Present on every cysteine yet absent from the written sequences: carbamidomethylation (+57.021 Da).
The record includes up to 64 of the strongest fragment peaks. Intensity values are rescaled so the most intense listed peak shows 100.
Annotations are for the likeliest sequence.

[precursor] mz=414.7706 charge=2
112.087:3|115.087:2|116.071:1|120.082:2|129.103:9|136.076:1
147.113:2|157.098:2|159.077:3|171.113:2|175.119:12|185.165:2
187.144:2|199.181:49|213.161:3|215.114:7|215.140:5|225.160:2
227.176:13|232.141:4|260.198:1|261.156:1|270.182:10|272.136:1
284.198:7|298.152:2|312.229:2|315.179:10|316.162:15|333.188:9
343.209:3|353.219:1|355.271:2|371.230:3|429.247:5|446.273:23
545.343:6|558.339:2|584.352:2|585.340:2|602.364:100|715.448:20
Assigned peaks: 112.09 imm R-NH3, 129.10 internal GV-CO, 157.10 internal GV, 159.08 internal TG, 171.11 internal LG, 175.12 y1, 185.17 internal VI-CO, 187.14 internal IT-CO, 199.18 a2, 213.16 internal VI, 215.11 y2-NH3, 215.14 internal IT, 227.18 b2, 232.14 y2, 270.18 internal LGV, 284.20 b3, 315.18 y3-H2O, 316.16 y3-NH3, 333.19 y3, 371.23 internal GVIT, 429.25 y4-NH3, 446.27 y4, 545.34 y5, 584.35 y6-H2O, 585.34 y6-NH3, 602.36 y6, 715.45 y7
What it could be:
  LLGVITGR, probability 99%
Modifications: none
Molecular formula: C37H69N11O10
Calculated mass: 827.5229 Da
Cleavages seen: 7 of 7
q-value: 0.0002
Source protein: Inosine-5'-monophosphate dehydrogenase (HMPREF9195_00838, A0AA87TFB7)
Protein positions: 143-150

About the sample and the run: Conditions of this sample: organism: Treponema sp. T19; material: cell pellet. Protein cleavage by trypsin. The instrument was Q Exactive.